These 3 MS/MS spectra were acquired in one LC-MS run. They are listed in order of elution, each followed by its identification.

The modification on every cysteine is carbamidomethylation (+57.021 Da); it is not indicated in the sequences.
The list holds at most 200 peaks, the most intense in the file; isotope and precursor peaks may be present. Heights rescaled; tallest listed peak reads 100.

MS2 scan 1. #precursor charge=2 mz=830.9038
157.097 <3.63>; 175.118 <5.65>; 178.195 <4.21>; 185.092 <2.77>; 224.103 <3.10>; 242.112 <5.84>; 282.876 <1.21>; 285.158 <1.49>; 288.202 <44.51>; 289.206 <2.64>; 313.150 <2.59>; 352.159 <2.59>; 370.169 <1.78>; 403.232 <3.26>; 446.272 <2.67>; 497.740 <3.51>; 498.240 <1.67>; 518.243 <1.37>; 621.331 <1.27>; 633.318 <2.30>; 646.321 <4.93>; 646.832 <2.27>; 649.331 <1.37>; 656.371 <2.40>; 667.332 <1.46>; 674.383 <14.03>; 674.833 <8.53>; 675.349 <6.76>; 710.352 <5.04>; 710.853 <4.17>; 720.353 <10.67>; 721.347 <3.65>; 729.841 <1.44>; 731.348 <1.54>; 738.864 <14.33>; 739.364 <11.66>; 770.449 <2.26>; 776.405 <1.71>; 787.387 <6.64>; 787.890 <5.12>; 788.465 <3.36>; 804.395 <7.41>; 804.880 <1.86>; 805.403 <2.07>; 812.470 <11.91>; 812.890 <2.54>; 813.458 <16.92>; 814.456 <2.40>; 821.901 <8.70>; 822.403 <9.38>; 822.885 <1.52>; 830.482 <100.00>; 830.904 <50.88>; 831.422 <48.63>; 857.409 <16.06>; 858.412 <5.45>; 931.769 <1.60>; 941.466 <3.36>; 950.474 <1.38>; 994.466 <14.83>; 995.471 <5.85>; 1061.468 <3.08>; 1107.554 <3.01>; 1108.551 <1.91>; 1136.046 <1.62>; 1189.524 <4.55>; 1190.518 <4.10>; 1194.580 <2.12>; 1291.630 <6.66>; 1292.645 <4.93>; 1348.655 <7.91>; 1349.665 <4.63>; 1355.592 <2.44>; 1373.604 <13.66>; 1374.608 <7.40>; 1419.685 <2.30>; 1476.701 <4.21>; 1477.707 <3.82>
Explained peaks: precursor^2+ 830.90, y2 288.20, y7 857.41, y8 994.47, y14^2+ 738.86, b14 1373.60, y14^2+ M+1 739.36, y6 720.35, precursor-H2O^2+ M+1 822.40, precursor-H2O^2+ 821.90, y12^2+ 674.83, y12 1348.66, b9 804.40, b14 M+1 1374.61, y11 1291.63, y15^2+ 787.39, y8 M+1 995.47, b3 242.11, y1 175.12, y7 M+1 858.41, y15^2+ M+1 787.89, y13^2+ 710.35, y11 M+1 1292.65, y11^2+ 646.32, y12 M+1 1349.67, y14 1476.70, y13^2+ M+1 710.85, y14 M+1 1477.71, a2 157.10, y8^2+ 497.74, b10 941.47, y3 403.23, b3-H2O 224.10, y9 1107.55, b2 185.09, y2 M+1 289.21, b4 313.15, b5-H2O 352.16, b14-H2O 1355.59, y5 633.32, y13 1419.69, y10 1194.58, b9 M+1 805.40, y9 M+1 1108.55, b5 370.17, a9 776.41, y8^2+ M+1 498.24, b8 667.33, b8-H2O 649.33
Possible identities:
  SPGAGPSLHHSTEDLR - very high, 99%
Elemental formula: C69H109N23O25 | Mass error: -2.1 ppm

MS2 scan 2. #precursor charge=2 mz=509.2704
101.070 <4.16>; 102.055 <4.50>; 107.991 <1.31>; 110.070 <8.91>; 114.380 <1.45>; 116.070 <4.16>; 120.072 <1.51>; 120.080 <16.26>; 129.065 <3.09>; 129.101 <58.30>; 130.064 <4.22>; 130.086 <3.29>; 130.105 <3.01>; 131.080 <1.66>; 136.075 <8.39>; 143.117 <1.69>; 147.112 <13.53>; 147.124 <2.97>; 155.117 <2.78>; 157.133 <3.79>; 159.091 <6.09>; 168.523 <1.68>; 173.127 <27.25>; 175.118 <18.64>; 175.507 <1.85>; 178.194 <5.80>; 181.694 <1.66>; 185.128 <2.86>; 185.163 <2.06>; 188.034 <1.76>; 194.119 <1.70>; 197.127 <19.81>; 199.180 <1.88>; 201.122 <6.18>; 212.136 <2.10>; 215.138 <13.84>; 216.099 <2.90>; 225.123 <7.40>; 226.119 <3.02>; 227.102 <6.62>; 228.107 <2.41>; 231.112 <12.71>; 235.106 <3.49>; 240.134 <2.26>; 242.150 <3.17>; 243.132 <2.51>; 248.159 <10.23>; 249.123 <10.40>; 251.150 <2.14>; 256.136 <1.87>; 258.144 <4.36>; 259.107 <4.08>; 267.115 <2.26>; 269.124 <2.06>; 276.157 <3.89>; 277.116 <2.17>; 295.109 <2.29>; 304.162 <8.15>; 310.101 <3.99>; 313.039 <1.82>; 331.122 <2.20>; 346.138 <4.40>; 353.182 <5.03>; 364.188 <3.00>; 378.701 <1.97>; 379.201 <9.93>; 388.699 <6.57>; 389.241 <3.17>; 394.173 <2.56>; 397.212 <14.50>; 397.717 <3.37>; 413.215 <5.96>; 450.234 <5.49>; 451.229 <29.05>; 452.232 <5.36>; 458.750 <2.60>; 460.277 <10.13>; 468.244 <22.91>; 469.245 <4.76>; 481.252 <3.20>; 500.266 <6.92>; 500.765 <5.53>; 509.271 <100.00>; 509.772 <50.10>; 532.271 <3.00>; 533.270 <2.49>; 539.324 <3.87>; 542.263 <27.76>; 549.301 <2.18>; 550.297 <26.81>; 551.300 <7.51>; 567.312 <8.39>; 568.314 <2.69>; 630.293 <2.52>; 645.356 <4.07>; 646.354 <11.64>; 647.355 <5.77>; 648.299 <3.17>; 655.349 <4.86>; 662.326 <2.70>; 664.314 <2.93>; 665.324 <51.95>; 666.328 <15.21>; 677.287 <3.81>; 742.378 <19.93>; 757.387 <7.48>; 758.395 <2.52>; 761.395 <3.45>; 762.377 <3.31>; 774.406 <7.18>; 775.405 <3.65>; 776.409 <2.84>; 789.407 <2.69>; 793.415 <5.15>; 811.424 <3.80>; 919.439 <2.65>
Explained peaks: precursor^2+ 509.27, y5 665.32, precursor^2+ M+1 509.77, y3 451.23, y4 550.30, b4 468.24, a2 197.13, y1 175.12, imm F 120.08, y5 M+1 666.33, y6^2+ 397.21, b5 567.31, y2 304.16, y4 M+1 551.30, b2 225.12, precursor-H2O^2+ 500.27, y6-NH3^2+ 388.70, precursor-H2O^2+ M+1 500.77, b4-H2O 450.23, y3 M+1 452.23, y6 793.42, b4 M+1 469.25, imm E 102.06, imm Q 101.07, y6^2+ M+1 397.72, y5-NH3 648.30, b5 M+1 568.31, b5-H2O 549.30
Possible identities:
  [-17.0265]-QLKDVFER - very high, 99%
Elemental formula: C46H72N12O14 | Mass error: -2.8 ppm

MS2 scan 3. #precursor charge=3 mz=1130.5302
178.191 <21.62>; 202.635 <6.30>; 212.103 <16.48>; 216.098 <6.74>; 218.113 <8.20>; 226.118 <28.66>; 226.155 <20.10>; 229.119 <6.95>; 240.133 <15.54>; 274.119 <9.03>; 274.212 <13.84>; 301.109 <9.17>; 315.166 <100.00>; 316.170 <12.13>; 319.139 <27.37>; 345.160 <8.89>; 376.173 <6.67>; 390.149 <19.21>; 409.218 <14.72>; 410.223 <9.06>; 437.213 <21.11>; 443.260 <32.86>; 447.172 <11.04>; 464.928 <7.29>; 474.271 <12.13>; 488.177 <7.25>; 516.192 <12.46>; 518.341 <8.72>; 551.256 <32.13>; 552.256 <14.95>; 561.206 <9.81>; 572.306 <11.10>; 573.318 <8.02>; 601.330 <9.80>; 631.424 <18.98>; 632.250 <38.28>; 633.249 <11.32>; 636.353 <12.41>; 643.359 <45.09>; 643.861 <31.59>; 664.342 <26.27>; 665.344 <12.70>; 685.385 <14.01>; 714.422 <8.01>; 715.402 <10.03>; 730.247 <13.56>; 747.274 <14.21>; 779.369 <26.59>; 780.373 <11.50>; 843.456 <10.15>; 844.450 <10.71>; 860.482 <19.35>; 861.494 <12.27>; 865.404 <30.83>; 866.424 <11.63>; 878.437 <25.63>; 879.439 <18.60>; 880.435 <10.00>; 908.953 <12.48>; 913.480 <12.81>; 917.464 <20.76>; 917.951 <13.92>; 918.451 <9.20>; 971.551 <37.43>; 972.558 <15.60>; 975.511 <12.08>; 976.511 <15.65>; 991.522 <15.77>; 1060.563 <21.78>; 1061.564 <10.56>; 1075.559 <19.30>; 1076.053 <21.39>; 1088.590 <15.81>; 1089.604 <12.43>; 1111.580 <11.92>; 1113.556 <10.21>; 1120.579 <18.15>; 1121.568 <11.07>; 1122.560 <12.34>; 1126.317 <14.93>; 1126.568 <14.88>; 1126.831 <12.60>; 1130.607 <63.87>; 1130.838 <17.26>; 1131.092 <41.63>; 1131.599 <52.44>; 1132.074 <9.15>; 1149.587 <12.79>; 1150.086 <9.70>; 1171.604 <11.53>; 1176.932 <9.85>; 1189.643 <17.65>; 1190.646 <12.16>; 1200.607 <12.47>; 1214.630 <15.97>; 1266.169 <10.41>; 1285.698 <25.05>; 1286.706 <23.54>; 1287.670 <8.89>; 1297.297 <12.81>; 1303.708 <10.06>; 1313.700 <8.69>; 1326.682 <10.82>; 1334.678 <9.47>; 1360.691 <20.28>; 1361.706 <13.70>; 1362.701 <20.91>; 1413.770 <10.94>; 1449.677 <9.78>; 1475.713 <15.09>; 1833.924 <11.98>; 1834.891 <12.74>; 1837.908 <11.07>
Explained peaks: y3 315.17, y11^2+ 643.36, b6 632.25, y4 443.26, y11^2+ M+1 643.86, internal FGN 319.14, y9 1060.56, y18^2+ M+1 1076.05, y18^2+ 1075.56, b3 390.15, y16^2+ 976.51, b7 747.27, y6 685.39, b7-NH3 730.25, y3 M+1 316.17, internal PTFK 474.27, b6 M+1 633.25, y5 572.31, b4 447.17, y9 M+1 1061.56, b5 561.21, internal PKFEV 601.33, y2 218.11
Possible identities:
  [-17.0265]-QMFGNADMNTFPTFKFEDPKFEVIEKPQA - very high, 99%
Elemental formula: C156H225N35O46S2 | Mass error: -2.9 ppm

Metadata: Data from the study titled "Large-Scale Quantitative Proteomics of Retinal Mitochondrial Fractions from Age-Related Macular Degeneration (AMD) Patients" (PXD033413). Sample organism: Homo sapiens. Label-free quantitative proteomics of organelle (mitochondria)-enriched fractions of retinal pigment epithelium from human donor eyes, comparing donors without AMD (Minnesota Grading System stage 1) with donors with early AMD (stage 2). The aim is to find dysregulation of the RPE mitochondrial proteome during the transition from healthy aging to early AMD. Experimental condition: material: retinal pigment epithelium, organelle-enriched fraction; clinical group: no AMD (Minnesota Grading System stage 1). Proteins were proteolysed with trypsin. Measurements were performed with Orbitrap Fusion Lumos as the instrument.